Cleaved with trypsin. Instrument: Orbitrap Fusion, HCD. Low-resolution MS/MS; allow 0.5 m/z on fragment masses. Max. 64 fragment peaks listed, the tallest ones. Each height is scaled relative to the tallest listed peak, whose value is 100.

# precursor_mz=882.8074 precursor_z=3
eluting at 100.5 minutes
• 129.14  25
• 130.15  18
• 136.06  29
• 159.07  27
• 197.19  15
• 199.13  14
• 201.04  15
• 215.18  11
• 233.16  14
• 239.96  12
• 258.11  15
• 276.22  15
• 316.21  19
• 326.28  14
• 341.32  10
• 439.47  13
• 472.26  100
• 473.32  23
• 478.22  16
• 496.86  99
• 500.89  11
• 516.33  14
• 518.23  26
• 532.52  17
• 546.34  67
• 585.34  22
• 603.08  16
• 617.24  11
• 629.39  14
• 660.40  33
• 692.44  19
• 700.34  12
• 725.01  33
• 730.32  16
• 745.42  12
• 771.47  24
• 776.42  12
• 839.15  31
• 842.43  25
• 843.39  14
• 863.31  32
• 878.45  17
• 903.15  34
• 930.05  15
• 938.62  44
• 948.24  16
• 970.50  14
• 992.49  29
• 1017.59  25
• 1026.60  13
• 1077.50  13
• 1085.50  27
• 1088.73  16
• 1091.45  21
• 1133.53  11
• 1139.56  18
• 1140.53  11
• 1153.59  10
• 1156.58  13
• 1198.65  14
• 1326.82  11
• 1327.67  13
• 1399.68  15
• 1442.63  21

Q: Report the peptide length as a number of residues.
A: Its length is 22 residues.

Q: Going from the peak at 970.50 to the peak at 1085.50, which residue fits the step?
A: The gap comes to 115.00. The residue that fits is aspartate (D), residue mass 115.03.

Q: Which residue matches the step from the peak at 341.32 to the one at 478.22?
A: The match is histidine (H): gap 136.90, residue mass 137.06.

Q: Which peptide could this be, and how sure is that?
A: RAIHTLWNVLDELDQAWLPVEK 99%

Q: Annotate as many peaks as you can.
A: 129.14 = a1 or y1-18 | 159.07 = imm W | 258.11 = y2-18 | 276.22 = y2 | 341.32 = b3 | 472.26 = y4 | 473.32 = y4 M+1 | 478.22 = b4 | 496.86 = b8^2+ | 546.34 = b9^2+ | 585.34 = y5 | 603.08 = b10^2+ | 660.40 = b11^2+ | 692.44 = b6 | 725.01 = b12^2+ | 771.47 = y6 | 839.15 = b14^2+ | 842.43 = y7 | 843.39 = y7 M+1 | 878.45 = b7 | 903.15 = b15^2+ | 938.62 = b16^2+ | 970.50 = y8 | 992.49 = b8 | 1085.50 = y9 | 1091.45 = b9 | 1153.59 = y19^2+ | 1198.65 = y10 | 1327.67 = y11 | 1442.63 = y12

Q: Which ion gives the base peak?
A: m/z: 472.26 | Ion: y4 | Description: the last 4 residues (PVEK), charge 1+

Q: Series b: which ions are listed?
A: b3, b4, b6, b7, b8, b9, b10, b11, b12, b14, b15 and b16.

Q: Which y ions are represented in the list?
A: y2, y4, y5, y6, y7, y8, y9, y10, y11, y12 and y19.

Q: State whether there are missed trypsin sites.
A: Total missed: 1 (after R1).